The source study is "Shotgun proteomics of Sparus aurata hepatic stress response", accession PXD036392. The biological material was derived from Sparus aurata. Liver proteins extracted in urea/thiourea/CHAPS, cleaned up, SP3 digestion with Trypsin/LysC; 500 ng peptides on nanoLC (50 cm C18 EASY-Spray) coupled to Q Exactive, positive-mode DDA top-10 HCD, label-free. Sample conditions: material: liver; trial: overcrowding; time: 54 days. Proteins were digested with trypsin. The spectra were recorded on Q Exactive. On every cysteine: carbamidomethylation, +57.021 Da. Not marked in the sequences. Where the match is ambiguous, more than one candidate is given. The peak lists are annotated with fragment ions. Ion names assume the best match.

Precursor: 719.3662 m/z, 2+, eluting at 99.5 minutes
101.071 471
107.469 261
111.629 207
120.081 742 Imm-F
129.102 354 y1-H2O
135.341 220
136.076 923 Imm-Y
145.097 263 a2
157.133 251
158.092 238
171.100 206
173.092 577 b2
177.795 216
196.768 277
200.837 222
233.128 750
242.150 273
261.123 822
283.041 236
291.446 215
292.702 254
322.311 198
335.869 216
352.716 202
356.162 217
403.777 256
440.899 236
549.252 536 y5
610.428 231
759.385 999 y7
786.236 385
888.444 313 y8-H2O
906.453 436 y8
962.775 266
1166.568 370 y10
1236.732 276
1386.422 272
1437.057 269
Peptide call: TAVPYFPLN[Deamidated]GETK - 0.75